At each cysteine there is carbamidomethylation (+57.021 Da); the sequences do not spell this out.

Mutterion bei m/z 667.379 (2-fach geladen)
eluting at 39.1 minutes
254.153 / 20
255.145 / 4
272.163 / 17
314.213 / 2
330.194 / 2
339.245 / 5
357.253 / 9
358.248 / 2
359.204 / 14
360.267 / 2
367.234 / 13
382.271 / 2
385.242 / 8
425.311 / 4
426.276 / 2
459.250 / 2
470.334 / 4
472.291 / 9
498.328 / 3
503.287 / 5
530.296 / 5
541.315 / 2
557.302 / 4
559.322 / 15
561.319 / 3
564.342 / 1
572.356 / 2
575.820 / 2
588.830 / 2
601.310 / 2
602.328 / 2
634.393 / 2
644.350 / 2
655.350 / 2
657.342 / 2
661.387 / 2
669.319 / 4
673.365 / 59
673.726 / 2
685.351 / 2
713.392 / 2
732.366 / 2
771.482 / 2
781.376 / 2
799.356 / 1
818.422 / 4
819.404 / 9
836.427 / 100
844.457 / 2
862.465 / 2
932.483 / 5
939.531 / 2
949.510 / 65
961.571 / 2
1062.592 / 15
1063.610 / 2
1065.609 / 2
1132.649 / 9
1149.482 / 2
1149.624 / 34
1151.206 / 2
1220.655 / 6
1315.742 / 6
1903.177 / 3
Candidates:
  IASLLYNSLSPR (prob. 99%)
Formula: C60H100N16O18
Calculated mass: 1332.7402 Da
Intensity explained: 79%
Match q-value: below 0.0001
From protein: NDP-sugar epimerase, includes UDP-GlcNAc-inverting 4,6-dehydratase FlaA1 and capsular polysaccharide biosynthesis protein EpsC (SAMN05444388_103313, A0A1M5L326)
Residues: 9-20
Protein's organism: Flavobacterium johnsoniae
Neutral mass: 1332.743 Da
Order not shown by the fragments: P11-R12
Explained peaks: b3-H2O = 254.15; y2-NH3 = 255.15; b3 = 272.16; y3 = 359.20; b4-H2O = 367.23; b4 = 385.24; a5 = 470.33; y4 = 472.29; b5 = 498.33; y5-H2O = 541.32; y5 = 559.32; y11-NH3(2+) = 602.33; y6-H2O = 655.35; b6 = 661.39; y6 = 673.37; y7-H2O = 818.42; y7-NH3 = 819.40; y7 = 836.43; b8-H2O = 844.46; b8 = 862.47; y8-NH3 = 932.48; y8 = 949.51; b10 = 1062.59; y10 = 1149.62; y11 = 1220.66

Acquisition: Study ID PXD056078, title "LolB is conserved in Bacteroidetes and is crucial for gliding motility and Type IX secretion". Source species: Flavobacterium johnsoniae. The proteins were cleaved with trypsin. Spectrometer: timsTOF Pro.